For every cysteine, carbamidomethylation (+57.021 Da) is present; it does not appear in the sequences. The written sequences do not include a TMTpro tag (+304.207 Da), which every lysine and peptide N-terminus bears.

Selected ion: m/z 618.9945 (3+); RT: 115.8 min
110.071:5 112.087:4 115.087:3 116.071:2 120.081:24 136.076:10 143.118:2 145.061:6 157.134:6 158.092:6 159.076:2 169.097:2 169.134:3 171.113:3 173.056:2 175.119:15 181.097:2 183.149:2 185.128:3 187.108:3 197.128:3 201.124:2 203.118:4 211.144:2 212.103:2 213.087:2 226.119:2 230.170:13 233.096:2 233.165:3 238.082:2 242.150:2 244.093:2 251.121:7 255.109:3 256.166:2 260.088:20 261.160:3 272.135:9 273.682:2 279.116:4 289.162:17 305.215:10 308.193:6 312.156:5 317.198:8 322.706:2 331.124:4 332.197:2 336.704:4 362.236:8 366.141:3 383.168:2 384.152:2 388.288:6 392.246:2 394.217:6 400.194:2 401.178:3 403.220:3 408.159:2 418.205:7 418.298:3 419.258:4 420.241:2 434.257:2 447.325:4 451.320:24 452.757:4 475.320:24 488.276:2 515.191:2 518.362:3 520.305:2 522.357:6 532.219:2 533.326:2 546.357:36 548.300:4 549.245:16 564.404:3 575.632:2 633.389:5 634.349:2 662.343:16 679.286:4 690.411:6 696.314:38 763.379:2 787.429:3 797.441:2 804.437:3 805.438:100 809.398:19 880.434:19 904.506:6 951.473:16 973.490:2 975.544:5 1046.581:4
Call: GLASGDVAAIFMENR (secure, 99%)
PTMs: only the fixed ones
Calculated mass: 1853.9630 Da
Intensity explained: 70%
Bonds covered: 14 of 14
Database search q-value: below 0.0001
From protein: Long-chain fatty acid transport protein 4 (SLC27A4, Q6P1M0)
Taxon: Homo sapiens
Stretches of unproven order: none
Assigned peaks:
| m/z | ion |
|---|---|
| 805.438 | b6 |
| 696.314 | y5 |
| 546.357 | b3 |
| 475.320 | b2 |
| 120.081 | immonium F |
| 260.088 | SGD internal |
| 880.434 | y7 |
| 809.398 | y6 |
| 289.162 | y2 |
| 951.473 | y8 |
| 549.245 | y4 |
| 175.119 | y1 |
| 305.215 | tag ion |
| 272.135 | y2-17 |
| 362.236 | b1 |
| 251.121 | FM-28 internal |
| 418.205 | y3 |
| 904.506 | b7 |
| 158.092 | y1-17 |
| 690.411 | b5 |
| 157.134 | LA-28 internal |
| 145.061 | SG internal |
| 975.544 | b8 |
| 633.389 | b4 |
| 112.087 | immonium R-17 |
| 279.116 | FM internal |
| 679.286 | y5-17 |
| 1046.581 | b9 |
| 331.124 | ASGD internal |
| 447.325 | a2 |
| 787.429 | b6-18 |
| 233.165 | IF-28 internal |
| 185.128 | LA internal |
| 261.160 | IF internal |
| 171.113 | VA internal |
| 518.362 | a3 |
| 401.178 | y3-17 |
| 332.197 | AIF internal |
| 256.166 | AAI internal |
| 159.076 | AS internal |
| 143.118 | VA-28 internal |
| 532.219 | y4-17 |
| 173.056 | GD internal |
| 242.150 | VAA internal |
| 244.093 | EN internal |
| 408.159 | FME internal |
| 400.194 | y3-18 |

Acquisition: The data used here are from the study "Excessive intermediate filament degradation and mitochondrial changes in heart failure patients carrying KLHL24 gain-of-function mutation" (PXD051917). Organism of origin: Homo sapiens. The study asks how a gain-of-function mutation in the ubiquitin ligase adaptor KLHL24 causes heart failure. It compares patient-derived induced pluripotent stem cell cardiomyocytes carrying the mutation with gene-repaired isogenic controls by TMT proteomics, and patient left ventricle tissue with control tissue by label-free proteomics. The digesting enzyme was trypsin. Spectra from Orbitrap Exploris 480, fragmentation method HCD.